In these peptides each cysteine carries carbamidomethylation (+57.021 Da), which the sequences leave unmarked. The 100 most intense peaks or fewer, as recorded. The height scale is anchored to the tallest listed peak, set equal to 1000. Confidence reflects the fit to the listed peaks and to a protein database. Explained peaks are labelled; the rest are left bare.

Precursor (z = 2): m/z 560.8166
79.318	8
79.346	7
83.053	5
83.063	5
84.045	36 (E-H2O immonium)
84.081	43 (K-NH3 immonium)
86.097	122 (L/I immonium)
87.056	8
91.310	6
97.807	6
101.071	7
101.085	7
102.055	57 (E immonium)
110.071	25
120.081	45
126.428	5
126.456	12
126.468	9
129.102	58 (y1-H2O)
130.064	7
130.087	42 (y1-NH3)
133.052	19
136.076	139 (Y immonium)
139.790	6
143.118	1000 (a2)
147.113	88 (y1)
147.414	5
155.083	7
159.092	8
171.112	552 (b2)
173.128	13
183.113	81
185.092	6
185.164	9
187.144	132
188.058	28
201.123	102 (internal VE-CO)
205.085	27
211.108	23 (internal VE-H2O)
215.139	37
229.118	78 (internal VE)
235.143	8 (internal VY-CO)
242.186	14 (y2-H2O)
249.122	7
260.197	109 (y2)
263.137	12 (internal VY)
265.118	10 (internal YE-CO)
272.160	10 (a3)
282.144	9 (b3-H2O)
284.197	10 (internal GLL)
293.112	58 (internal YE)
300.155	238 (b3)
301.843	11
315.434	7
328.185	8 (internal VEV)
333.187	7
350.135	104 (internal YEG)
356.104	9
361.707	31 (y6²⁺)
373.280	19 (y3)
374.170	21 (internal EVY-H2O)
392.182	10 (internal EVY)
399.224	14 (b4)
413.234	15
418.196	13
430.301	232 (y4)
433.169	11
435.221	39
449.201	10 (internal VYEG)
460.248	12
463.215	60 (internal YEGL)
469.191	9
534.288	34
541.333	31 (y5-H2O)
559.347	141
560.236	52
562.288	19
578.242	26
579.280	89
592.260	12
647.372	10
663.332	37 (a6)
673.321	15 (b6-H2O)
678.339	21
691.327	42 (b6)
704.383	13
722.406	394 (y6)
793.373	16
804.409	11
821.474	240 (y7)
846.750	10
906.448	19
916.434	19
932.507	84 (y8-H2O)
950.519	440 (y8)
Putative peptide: AVEVYEGLLK - very high
PTMs: none
Mass error: +1.0 ppm
Bonds covered: 7 of 9
Protein: Tetratricopeptide repeat protein 1 (SMACR_08103, A0A8S8ZQF8)
Species: Sordaria macrospora
Measured neutral mass: 1119.619 Da
Stretches of unproven order: A1-V2, Y5-E6

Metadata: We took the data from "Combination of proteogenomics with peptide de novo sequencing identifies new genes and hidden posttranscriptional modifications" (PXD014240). Taxonomy: Sordaria macrospora. Experimental condition: strain: R19027 (wild type); genotype: wild type; genome: PRJNA391581; material: mycelium; time: 7 days; medium: BMM liquid medium; method: trypsin digestion, pH 8. Proteolysis was carried out with trypsin.